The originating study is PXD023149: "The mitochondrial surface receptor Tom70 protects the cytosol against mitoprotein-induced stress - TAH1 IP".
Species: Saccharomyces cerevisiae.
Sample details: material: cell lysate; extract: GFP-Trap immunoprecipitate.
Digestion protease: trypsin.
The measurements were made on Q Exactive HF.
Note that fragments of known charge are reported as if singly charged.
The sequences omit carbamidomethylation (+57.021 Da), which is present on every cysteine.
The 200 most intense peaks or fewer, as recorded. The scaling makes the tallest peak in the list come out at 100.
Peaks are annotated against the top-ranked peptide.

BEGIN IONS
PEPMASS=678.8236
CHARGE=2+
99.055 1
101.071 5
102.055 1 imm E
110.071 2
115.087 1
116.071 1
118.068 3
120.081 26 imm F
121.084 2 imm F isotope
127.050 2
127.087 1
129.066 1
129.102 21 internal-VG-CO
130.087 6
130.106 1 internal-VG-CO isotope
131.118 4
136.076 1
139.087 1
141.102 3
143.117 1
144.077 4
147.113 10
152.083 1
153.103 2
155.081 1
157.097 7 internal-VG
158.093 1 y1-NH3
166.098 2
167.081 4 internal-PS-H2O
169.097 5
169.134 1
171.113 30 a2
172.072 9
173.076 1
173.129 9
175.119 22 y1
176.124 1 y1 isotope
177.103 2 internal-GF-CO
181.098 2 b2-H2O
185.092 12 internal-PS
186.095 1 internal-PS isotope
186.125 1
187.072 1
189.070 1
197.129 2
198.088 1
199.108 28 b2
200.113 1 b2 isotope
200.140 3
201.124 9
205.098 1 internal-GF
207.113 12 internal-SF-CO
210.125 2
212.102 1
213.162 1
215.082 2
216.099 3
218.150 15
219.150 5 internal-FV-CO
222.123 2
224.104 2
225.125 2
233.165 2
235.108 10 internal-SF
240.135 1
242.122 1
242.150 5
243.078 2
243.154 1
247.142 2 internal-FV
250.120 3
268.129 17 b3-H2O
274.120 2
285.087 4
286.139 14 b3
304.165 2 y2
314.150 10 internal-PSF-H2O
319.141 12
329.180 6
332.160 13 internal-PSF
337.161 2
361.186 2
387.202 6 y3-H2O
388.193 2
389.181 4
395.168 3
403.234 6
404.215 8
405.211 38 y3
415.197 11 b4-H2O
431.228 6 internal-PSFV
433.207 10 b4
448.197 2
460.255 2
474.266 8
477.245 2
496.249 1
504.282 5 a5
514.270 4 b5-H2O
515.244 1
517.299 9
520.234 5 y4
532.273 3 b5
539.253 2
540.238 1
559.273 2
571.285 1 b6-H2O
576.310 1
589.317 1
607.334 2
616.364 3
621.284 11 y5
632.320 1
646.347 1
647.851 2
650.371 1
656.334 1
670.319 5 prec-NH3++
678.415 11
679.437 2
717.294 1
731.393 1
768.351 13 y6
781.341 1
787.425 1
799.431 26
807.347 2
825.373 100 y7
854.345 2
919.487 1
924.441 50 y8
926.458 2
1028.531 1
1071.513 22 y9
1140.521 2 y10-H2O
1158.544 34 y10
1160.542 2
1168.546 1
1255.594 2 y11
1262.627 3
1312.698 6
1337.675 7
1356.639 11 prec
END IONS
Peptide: TPSFVGFTDTER (prob. 99%)
PTMs: none | Formula: C60H89N15O21 | Calculated mass: 1355.6357 Da | Mass error: -2.3 ppm | Intensity explained: 66% | Cleavages seen: 11 of 11 | Protein: Heat shock protein SSA2 (SSA2, P10592) | Protein's organism: Saccharomyces cerevisiae | Measured neutral mass: 1355.633 Da | Peptide ends: one end was not made by the enzyme | Order not fixed by the main ion series: none